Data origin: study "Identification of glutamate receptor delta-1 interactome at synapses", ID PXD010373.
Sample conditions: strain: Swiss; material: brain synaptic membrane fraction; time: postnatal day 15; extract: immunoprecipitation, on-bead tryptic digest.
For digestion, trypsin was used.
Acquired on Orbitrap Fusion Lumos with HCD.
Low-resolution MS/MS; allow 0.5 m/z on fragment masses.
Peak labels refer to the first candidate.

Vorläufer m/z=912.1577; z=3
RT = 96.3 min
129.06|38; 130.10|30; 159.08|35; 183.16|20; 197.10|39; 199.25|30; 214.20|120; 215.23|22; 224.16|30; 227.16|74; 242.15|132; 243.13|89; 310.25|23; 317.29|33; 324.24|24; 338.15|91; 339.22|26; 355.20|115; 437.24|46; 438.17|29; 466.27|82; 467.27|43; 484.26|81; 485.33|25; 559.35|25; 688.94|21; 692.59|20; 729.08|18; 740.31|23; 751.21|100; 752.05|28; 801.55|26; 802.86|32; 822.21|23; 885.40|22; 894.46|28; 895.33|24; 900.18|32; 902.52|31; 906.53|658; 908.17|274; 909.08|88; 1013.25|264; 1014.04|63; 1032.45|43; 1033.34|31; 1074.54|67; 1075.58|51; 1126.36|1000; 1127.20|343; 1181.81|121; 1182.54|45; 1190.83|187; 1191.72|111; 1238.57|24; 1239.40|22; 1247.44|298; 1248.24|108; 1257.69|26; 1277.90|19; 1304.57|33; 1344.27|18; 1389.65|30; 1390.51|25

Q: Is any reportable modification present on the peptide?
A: Negative.

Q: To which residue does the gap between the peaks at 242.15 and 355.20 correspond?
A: The gap comes to 113.05. The residue that fits is leucine or isoleucine (L/I), residue mass 113.08.

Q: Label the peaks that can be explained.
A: 317.29: y_3 +GLK, 559.35: y_5 +IE, 801.55: y_7 +EI, 1074.54: y_9 +SW, 1389.65: y_12 +EAD, 802.86: y_14++ +SK, 908.17: y_16++ +PL, 1013.25: y_18++ +PI, 1126.36: y_20++ +PE, 1190.83: y_21++ +E, 1247.44: y_22++ +L, 242.15: b_2 +QL, 355.20: b_3 +L, 484.26: b_4 +E, 129.06: y_1-H2O, 1181.81: y_21-H2O++, 338.15: b_3-NH3, 466.27: b_4-H2O, 902.52: b_8-H2O, 214.20: a_2, 751.21: y_20+++ or y_13-NH3++, 906.53: precursor-H2O+++, 159.08: Imm-W, 485.33: b_4 isotope, 1075.58: y_9 isotope, 1390.51: y_12 isotope

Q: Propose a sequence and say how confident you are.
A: QLLEPEPIPLSKEADSWEIIEGLK (99%)

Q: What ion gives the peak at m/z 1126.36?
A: m/z 1126.36 corresponds to y_20++, i.e. the last 20 residues (PEPIPLSKEADSWEIIEGLK), charge 2+.